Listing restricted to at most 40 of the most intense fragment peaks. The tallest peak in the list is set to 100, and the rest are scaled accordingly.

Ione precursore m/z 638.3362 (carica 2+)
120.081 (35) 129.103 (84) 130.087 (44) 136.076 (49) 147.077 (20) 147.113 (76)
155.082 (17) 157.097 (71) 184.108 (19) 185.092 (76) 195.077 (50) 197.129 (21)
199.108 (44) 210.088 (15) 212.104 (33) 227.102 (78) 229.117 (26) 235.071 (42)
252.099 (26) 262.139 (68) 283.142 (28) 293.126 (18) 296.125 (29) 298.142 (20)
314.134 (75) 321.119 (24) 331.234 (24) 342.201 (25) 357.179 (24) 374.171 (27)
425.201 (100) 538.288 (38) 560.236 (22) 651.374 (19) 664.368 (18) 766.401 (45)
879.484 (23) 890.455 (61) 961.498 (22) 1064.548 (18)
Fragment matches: 147.113 y1 +K, 262.139 y2 +D, 425.201 y3 +Y, 538.288 y4 +I, 651.374 y5 +I, 766.401 y6 +D, 879.484 y7 +L, 212.104 b2 +NP, 129.103 y1-H2O, 130.087 y1-NH3, 195.077 b2-NH3, 252.099 b3-NH3, 184.108 a2, 283.142 int PGQ, 342.201 int LDI, 357.179 int QLD, 136.076 imm. Y
Likeliest peptide: NPGQLDIIYDK [0.90]
Precursor error: +5.6 ppm
Cleavages seen: 8 of 10
Measured neutral mass: 1274.658 Da
Specificity: one end was not made by the enzyme

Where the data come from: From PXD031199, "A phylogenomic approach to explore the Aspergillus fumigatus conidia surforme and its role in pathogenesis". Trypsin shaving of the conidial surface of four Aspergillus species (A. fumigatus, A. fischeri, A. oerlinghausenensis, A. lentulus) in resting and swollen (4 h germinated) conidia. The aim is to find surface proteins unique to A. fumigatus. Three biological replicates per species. Conditions of this sample: material: conidial surface peptides (trypsin shaving); medium: potato dextrose agar. Digestion of the proteins employed trypsin. MS instrument: Q Exactive HF.